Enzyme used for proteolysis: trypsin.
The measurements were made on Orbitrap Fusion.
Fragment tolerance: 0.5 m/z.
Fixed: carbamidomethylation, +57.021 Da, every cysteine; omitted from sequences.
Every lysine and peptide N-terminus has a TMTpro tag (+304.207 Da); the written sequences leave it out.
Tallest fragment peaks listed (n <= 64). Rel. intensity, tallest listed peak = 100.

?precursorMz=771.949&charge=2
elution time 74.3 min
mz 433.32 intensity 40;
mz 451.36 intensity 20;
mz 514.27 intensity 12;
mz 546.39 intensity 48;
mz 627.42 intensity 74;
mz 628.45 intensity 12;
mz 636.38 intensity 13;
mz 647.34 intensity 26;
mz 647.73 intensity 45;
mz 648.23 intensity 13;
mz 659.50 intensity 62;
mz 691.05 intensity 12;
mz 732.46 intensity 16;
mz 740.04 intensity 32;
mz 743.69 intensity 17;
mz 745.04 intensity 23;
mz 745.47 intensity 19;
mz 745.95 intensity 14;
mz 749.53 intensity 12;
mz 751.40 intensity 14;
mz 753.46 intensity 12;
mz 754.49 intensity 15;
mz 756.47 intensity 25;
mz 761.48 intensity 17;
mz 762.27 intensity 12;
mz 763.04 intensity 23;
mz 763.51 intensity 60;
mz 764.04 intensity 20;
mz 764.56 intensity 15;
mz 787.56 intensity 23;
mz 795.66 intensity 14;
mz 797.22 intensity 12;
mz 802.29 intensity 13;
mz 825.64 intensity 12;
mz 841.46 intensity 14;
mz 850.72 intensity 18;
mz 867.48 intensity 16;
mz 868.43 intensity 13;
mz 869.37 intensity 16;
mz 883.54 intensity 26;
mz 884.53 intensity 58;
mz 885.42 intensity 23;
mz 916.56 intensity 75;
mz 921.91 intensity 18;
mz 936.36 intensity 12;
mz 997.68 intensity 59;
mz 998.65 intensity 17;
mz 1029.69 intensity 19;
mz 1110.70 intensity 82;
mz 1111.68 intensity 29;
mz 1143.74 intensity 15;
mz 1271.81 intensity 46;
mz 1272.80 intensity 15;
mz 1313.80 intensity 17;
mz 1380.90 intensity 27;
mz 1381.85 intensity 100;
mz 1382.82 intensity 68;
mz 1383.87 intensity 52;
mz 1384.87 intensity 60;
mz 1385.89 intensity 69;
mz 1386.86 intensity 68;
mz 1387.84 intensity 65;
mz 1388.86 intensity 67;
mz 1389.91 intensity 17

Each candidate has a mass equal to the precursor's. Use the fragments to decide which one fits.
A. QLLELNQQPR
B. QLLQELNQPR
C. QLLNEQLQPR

The answer is B, QLLQELNQPR. Matched ions (b and y): 8 for A, 14 for B and 8 for C.

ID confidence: almost certain
What each peak is:
ion	m/z
y4	514.27
y5	627.42
y6	756.47
y7	884.53
y8	997.68
y9	1110.70
b1	433.32
b2	546.39
b3	659.50
b4	787.56
b5	916.56
b6	1029.69
b7	1143.74
b8	1271.81
y7-NH3	867.48
p-H2O²⁺	763.04
y5 13C	628.45
y7 13C	885.42
y8 13C	998.65
y9 13C	1111.68
b8 13C	1272.80